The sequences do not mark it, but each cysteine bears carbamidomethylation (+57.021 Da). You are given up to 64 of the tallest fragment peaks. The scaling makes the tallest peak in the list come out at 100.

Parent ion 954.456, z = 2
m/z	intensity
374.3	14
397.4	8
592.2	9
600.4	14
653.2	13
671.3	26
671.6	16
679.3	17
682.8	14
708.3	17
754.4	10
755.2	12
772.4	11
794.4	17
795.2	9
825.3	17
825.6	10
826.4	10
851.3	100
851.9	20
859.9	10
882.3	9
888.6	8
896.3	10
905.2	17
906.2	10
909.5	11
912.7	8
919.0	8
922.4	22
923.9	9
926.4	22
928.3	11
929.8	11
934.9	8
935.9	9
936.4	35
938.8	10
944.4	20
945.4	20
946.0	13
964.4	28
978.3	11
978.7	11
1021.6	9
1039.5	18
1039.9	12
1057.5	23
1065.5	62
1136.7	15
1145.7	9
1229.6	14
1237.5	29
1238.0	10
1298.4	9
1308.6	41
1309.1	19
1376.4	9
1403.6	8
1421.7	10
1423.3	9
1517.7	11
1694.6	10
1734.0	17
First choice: GETQALATATLGDSSMAQR
Certainty: 99%
Mods: none | Formula: C76H130N24O31S | Bonds covered: 12 of 18 | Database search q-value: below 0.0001 | Protein match: polyribonucleotide nucleotidyltransferase (AB1Y20_019458, A0AB34JR88) | Position in protein: 471-489 | Neutral mass: 1906.897 Da
Peak labels:
y8 851.3
y10 1065.5
y13 1308.6
y12 1237.5
y9 964.4
b7 671.3
b11 1057.5
b10-H2O or y18++ 926.4
b10 944.4
b11-H2O 1039.5
b18 1734.0
b9-H2O 825.3
y7 794.4
y6 679.3
y11 1136.7
y3 374.3
b6 600.4
b13 1229.6
b7-H2O 653.2
b8-NH3 755.2
b16-NH3 1517.7
b8 772.4
b8-H2O 754.4
y14 1421.7
y5 592.2

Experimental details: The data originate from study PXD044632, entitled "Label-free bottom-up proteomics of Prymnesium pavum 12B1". Taxon: Prymnesium parvum. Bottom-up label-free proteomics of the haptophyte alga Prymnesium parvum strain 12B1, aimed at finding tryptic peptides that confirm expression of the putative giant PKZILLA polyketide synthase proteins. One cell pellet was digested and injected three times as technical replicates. Conditions of this sample: strain: 12B1; material: lyophilized cell pellet; extract: tryptic peptides (urea/SDS lysate). For digestion, trypsin was used. Acquisition details: instrument Orbitrap Fusion, fragmentation CID. MS2 resolution: low (0.5 m/z tolerance).